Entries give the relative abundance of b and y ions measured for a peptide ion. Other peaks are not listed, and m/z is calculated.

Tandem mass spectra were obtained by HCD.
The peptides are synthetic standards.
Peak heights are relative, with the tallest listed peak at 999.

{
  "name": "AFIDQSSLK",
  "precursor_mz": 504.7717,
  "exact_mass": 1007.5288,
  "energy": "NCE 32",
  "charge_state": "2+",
  "mz": [147.113, 219.113, 260.197, 347.229, 395.719, 434.261, 562.320, 677.346, 790.430, 937.499],
  "rel_int": [60, 410, 40, 90, 40, 130, 240, 859, 999, 60],
  "ann": ["y_1+", "b_2+", "y_2+", "y_3+", "y_7++", "y_4+", "y_5+", "y_6+", "y_7+", "y_8+"]
}

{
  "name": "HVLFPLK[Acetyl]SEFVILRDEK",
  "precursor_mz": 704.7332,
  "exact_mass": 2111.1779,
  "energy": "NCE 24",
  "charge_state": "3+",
  "mz": [237.135, 276.155, 350.219, 439.268, 497.287, 547.306, 773.452, 808.456, 872.520, 881.991, 919.022, 938.533, 988.067, 1093.604],
  "rel_int": [300, 100, 30, 30, 40, 30, 50, 240, 30, 180, 290, 999, 180, 30],
  "ann": ["b_2+", "y_2+", "b_3+", "b_7++", "b_4+", "b_9++", "y_6+", "y_13++", "y_7+", "y_14++", "b_15++", "y_15++", "y_16++", "b_9+"]
}

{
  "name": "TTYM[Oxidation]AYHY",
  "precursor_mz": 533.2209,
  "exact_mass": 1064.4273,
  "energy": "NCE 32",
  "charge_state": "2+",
  "mz": [182.081, 203.103, 319.140, 350.642, 366.166, 432.173, 482.203, 482.697, 513.201, 553.241, 700.276, 863.339, 964.387],
  "rel_int": [150, 430, 999, 20, 40, 180, 220, 30, 10, 450, 619, 629, 100],
  "ann": ["y_1+", "b_2+", "y_2+", "y_5++", "b_3+", "y_6++", "y_3+", "y_7++", "b_4+", "y_4+", "y_5+", "y_6+", "y_7+"]
}

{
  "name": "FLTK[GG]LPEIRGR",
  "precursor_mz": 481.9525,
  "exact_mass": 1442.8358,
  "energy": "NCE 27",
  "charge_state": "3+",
  "mz": [251.166, 261.160, 362.207, 364.214, 420.756, 541.825, 592.349, 648.891, 727.421],
  "rel_int": [60, 70, 10, 70, 80, 140, 999, 170, 10],
  "ann": ["y_4++", "b_2+", "b_3+", "y_6++", "y_7++", "y_8++", "y_9++", "y_10++", "y_6+"]
}

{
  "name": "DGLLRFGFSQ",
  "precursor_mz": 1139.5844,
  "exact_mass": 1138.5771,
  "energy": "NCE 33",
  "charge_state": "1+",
  "mz": [147.076, 234.108, 286.140, 399.224, 555.325, 585.267, 702.393, 741.368, 854.452, 906.483, 967.536, 993.515, 1024.557],
  "rel_int": [30, 40, 80, 30, 100, 60, 20, 30, 20, 20, 20, 60, 999],
  "ann": ["y_1+", "y_2+", "b_3+", "b_4+", "b_5+", "y_5+", "b_6+", "y_6+", "y_7+", "b_8+", "y_8+", "b_9+", "y_9+"]
}

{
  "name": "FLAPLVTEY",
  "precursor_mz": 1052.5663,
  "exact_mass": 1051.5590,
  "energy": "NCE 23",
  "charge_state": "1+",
  "mz": [332.197, 412.171, 429.250, 511.240, 542.334, 641.402, 721.377, 742.450, 792.414, 871.492],
  "rel_int": [30, 20, 30, 30, 210, 789, 999, 190, 220, 230],
  "ann": ["b_3+", "y_3+", "b_4+", "y_4+", "b_5+", "b_6+", "y_6+", "b_7+", "y_7+", "b_8+"]
}

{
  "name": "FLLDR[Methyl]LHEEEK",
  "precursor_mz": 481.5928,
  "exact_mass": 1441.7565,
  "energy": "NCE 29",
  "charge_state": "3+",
  "mz": [147.113, 261.160, 276.155, 405.198, 477.754, 519.790, 534.241, 535.267, 584.311, 591.809, 648.351, 671.299],
  "rel_int": [40, 90, 50, 20, 60, 20, 30, 90, 70, 999, 390, 20],
  "ann": ["y_1+", "b_2+", "y_2+", "y_3+", "y_7++", "b_8++", "y_4+", "y_8++", "b_9++", "y_9++", "y_10++", "y_5+"]
}

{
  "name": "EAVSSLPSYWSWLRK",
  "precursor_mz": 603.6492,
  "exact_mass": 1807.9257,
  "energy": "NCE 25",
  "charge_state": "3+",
  "mz": [147.113, 201.087, 300.155, 303.214, 563.296, 602.377, 611.822, 668.364, 689.409, 711.880, 755.396, 804.930, 840.449, 875.489, 1038.552, 1125.584, 1222.637],
  "rel_int": [24, 188, 35, 12, 12, 12, 858, 259, 35, 388, 999, 235, 24, 35, 12, 24, 94],
  "ann": ["y_1+", "b_2+", "b_3+", "y_2+", "y_8++", "y_4+", "y_9++", "y_10++", "y_5+", "y_11++", "y_12++", "y_13++", "y_14++", "y_6+", "y_7+", "y_8+", "y_9+"]
}

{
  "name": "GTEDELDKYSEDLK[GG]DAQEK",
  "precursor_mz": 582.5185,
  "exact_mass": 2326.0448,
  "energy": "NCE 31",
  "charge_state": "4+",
  "mz": [147.113, 159.076, 276.155, 288.119, 403.146, 404.214, 416.712, 473.254, 475.251, 523.258, 530.767, 532.189, 561.600, 590.278, 595.288, 599.295, 638.804, 642.309, 680.652, 720.336, 723.666, 748.325, 784.384, 832.416, 841.897, 898.439, 945.500, 962.960, 1020.474, 1051.458, 1060.527, 1189.570, 1276.602, 1382.559],
  "rel_int": [180, 430, 150, 10, 20, 70, 240, 310, 310, 10, 90, 10, 40, 999, 40, 50, 70, 60, 240, 100, 230, 20, 120, 390, 230, 150, 60, 110, 40, 20, 60, 20, 30, 20],
  "ann": ["y_1+", "b_2+", "y_2+", "b_3+", "b_4+", "y_3+", "y_6++", "y_7++", "y_4+", "y_12+++", "y_8++", "b_5+", "y_13+++", "y_5+", "y_9++", "y_14+++", "y_10++", "y_15+++", "y_16+++", "y_11++", "y_17+++", "b_13++", "y_12++", "y_6+", "y_13++", "y_14++", "y_7+", "y_15++", "y_16++", "b_9+", "y_8+", "y_9+", "y_10+", "b_12+"]
}

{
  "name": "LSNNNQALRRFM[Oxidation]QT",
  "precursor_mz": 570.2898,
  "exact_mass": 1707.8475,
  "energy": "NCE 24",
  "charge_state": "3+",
  "mz": [120.066, 201.123, 519.779, 583.809, 584.321, 640.830, 697.852, 754.873, 795.402, 798.389],
  "rel_int": [20, 190, 30, 30, 20, 80, 150, 809, 30, 999],
  "ann": ["y_1+", "b_2+", "y_8++", "y_9++", "b_10++", "y_10++", "y_11++", "y_12++", "b_13++", "y_13++"]
}

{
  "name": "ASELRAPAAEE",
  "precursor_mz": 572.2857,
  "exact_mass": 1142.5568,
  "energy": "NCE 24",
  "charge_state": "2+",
  "mz": [148.060, 159.076, 277.103, 288.119, 348.140, 363.201, 398.719, 401.203, 419.177, 434.238, 493.251, 498.759, 516.230, 536.767, 557.304, 587.267, 628.341, 725.394, 743.368, 796.431, 856.452, 867.468, 985.495, 996.511, 1072.527],
  "rel_int": [608, 119, 326, 87, 141, 22, 109, 33, 11, 261, 43, 673, 239, 43, 185, 109, 315, 54, 152, 413, 119, 999, 98, 662, 22],
  "ann": ["y_1+", "b_2+", "y_2+", "b_3+", "y_3+", "b_7++", "b_8++", "b_4+", "y_4+", "b_9++", "y_9++", "b_10++", "y_5+", "y_10++", "b_5+", "y_6+", "b_6+", "b_7+", "y_7+", "b_8+", "y_8+", "b_9+", "y_9+", "b_10+", "y_10+"]
}